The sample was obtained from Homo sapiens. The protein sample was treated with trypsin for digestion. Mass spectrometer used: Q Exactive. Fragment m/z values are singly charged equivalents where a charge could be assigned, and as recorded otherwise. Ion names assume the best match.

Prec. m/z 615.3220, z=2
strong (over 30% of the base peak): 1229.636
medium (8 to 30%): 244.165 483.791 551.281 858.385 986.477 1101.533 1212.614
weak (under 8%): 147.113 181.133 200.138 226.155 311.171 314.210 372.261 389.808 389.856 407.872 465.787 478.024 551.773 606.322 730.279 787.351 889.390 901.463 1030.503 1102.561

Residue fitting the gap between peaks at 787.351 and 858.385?
The residue mass of alanine (A) is 71.037, which matches the gap of 71.034.

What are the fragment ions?
y1 at 147.113, y2 at 244.165, y3 at 372.261, y8 at 901.463, y9 at 1030.503, y10 at 1101.533, y10 2+ at 551.281, b2 at 200.138, b7 at 787.351, b8 at 858.385, b9 at 986.477, y2-H2O at 226.155, b3-H2O at 311.171, parent-H2O 2+ at 606.322, parent at 1229.636

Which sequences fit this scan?
KAEEEAEAKPK, 0.99

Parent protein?
Probable ATP-dependent RNA helicase DDX23 (DDX23, Q9BUQ8), residues 152 to 162.

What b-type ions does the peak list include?
b2, b7, b8 and b9.

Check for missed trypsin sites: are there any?
1 missed: after K1.